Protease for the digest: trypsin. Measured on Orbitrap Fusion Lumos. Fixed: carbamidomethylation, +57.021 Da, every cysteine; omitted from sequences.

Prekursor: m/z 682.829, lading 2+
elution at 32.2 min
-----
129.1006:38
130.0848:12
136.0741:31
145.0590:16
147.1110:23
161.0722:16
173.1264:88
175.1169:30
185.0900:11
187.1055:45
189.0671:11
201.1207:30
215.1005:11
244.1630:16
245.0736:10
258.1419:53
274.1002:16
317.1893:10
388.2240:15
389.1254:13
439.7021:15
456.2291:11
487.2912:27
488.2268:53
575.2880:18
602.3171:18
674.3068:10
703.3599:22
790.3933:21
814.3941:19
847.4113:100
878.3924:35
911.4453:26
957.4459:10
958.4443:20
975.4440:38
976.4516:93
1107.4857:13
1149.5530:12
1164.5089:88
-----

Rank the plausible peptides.
SIGMEGSTDVAAAR
Probability: 99%

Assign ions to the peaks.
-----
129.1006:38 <unassigned>
130.0848:12 <unassigned>
136.0741:31 <unassigned>
145.0590:16 <internal-GS>
147.1110:23 <unassigned>
161.0722:16 <internal-GM-CO>
173.1264:88 <a2>
175.1169:30 <y1>
185.0900:11 <unassigned>
187.1055:45 <internal-DV-CO>
189.0671:11 <internal-GM>
201.1207:30 <b2>
215.1005:11 <internal-DV>
244.1630:16 <unassigned>
245.0736:10 <unassigned>
258.1419:53 <b3>
274.1002:16 <internal-EGS>
317.1893:10 <y3>
388.2240:15 <y4>
389.1254:13 <unassigned>
439.7021:15 <unassigned>
456.2291:11 <unassigned>
487.2912:27 <y5>
488.2268:53 <unassigned>
575.2880:18 <unassigned>
602.3171:18 <y6>
674.3068:10 <prec-NH3^2+>
703.3599:22 <y7>
790.3933:21 <y8>
814.3941:19 <unassigned>
847.4113:100 <y9>
878.3924:35 <unassigned>
911.4453:26 <unassigned>
957.4459:10 <unassigned>
958.4443:20 <y10-H2O>
975.4440:38 <unassigned>
976.4516:93 <y10>
1107.4857:13 <y11>
1149.5530:12 <unassigned>
1164.5089:88 <y12>
-----

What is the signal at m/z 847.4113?
The peak at m/z 847.4113 is assigned to y9, which represents the last 9 residues (GSTDVAAAR), charge 1+.

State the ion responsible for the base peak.
m/z 847.4113 is assigned as y9, that is, the last 9 residues (GSTDVAAAR), charge 1+.

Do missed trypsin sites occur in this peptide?
Missed sites: 0.

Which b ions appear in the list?
b2 and b3.